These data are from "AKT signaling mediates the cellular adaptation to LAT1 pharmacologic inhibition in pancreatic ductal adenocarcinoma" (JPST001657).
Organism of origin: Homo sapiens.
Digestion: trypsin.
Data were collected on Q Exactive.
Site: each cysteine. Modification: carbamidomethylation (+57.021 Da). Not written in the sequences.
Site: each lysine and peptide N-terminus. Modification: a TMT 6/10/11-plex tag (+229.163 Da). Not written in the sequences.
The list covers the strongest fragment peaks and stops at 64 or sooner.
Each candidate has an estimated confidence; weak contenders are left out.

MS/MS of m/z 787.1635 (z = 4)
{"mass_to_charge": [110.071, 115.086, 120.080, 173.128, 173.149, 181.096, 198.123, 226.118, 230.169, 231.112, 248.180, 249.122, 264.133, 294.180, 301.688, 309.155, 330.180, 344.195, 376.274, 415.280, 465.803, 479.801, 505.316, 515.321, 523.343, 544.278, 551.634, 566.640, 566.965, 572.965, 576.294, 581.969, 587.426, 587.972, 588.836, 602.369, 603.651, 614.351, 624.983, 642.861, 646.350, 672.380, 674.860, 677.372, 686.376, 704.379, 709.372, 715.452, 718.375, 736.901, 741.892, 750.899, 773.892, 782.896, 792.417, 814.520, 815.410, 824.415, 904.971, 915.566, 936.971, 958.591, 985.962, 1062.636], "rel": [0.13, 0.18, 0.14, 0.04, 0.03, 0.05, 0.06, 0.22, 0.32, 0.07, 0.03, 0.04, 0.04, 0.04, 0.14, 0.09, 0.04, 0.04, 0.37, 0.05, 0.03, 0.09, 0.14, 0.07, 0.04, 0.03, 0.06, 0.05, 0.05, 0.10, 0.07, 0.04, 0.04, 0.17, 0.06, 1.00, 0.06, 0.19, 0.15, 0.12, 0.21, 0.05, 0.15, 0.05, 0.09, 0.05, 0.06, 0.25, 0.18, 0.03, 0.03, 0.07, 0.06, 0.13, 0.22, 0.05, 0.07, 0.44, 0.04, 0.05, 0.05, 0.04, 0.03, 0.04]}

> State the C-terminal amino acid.
Lysine [K].

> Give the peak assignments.
120.080 = imm F | 198.123 = internal-PQ-CO | 226.118 = internal-PQ | 230.169 = intact tag | 231.112 = internal-FT-H2O | 249.122 = internal-FT | 301.688 = y3++ | 376.274 = y1 | 415.280 = b3++ | 479.801 = b4++ | 505.316 = y2 | 515.321 = b5++ | 587.426 = b1 | 588.836 = b6++ | 602.369 = y3 | 646.350 = b7++ | 674.860 = b8++ | 709.372 = b9-H2O++ | 715.452 = y4 | 718.375 = b9++ | 773.892 = b10-H2O++ | 782.896 = b10++ | 814.520 = y5 | 824.415 = b11-H3PO4++ | 915.566 = y6 | 936.971 = b13-H3PO4++ | 958.591 = b4 | 985.962 = b13++ | 1062.636 = y7

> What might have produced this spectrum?
KIEEAM[Oxidation]DGSET[Phospho]PQLFTVLPEK, probability 85%; or KIEEAM[Oxidation]DGS[Phospho]ETPQLFTVLPEK, probability 15%
The site of the modification is ambiguous.

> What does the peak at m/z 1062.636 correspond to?
That's y7 at m/z 1062.636, in other words the last 7 residues (FTVLPEK), charge 1+.